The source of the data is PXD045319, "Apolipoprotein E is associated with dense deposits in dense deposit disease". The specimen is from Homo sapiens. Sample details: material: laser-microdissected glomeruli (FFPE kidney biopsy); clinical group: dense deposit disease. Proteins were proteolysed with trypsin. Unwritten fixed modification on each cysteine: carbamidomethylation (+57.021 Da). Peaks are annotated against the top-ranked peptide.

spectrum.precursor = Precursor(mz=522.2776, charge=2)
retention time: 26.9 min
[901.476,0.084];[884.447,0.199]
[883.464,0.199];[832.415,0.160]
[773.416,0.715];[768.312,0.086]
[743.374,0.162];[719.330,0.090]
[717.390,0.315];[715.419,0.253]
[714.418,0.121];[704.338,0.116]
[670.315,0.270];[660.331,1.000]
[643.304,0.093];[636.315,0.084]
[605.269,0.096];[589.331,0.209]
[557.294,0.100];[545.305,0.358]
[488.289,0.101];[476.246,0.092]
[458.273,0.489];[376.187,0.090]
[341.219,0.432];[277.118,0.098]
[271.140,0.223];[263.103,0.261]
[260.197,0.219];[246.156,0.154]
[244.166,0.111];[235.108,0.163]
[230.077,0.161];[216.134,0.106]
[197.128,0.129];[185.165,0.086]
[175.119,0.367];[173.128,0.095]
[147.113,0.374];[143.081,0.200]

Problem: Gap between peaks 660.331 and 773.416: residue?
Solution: For a gap of 113.085, the match is leucine or isoleucine (L/I), with residue mass 113.084.

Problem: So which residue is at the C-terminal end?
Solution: Arginine (R)

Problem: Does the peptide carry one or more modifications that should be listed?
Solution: Nope.

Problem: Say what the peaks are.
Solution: b2 (143.081), y1 (175.119), y2 (246.156), b3 (271.140), y5 (545.305), y6-NH3 (643.304), y6 (660.331), y7 (773.416), y8-H2O (883.464), y8-NH3 (884.447), y8 (901.476)

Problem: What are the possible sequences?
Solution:
* AAQLDGLEAR: 99%

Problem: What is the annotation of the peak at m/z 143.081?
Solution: That peak, m/z 143.081, is b2: the first 2 residues (AA), charge 1+.

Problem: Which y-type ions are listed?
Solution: y1, y2, y5, y6, y7 and y8.

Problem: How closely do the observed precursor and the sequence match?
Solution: Theory gives m/z 522.2776; the error is then -0.1 ppm.

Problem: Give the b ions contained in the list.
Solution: b2 and b3.